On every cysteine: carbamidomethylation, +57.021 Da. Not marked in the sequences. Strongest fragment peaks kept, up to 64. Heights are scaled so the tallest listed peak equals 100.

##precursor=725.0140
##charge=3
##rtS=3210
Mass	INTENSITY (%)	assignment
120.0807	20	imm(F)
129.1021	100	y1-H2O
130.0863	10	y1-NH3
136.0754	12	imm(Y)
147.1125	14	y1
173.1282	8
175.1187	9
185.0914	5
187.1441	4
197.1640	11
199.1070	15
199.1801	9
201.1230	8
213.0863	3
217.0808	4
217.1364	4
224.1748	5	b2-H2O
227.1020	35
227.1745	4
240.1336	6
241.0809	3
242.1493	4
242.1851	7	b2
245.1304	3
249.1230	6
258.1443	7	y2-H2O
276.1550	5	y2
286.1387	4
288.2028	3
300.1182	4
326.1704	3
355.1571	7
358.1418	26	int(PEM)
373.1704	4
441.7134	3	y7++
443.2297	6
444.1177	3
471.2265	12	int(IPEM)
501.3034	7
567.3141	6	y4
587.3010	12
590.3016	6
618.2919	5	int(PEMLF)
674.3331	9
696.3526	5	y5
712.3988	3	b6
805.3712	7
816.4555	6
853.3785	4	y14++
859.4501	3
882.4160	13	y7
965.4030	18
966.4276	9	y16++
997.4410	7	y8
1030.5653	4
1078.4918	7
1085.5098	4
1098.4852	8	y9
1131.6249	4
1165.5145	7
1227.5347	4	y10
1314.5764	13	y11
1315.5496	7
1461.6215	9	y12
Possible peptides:
1) KIPEMLFSETDGEEKYEK	almost certain
Chemical formula: C96H149N21O34S; Mass error: -4.4 ppm; Matched intensity: 53%; Bonds covered: 12 of 17; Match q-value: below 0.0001; Protein match: Cytoplasmic dynein 2 heavy chain 1 (Dync2h1, Q45VK7); Residues: 2818-2835; Precursor neutral mass: 2172.020 Da; Residues the ladder does not order: K1-I2, P3-E4, M5-L6, G12-E13, K15-Y16
Apparently also in the isolation window: GDLSLCMSPDEVK, 2+, precursor 725.83. Ions: 286.1387 (b3) | 373.1704 (b4) | 587.3010 (y5) | 674.3331 (y6) | 805.3712 (y7) | 965.4030 (y8) | 1078.4918 (y9) | 1165.5145 (y10)

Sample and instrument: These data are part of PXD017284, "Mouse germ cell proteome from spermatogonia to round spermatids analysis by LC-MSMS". The sample was obtained from Mus musculus. Experimental condition: material: male germ cells; time: round spermatids; fraction: fraction 1. Digestion of the proteins employed trypsin. Acquisition details: instrument Q Exactive HF, fragmentation HCD.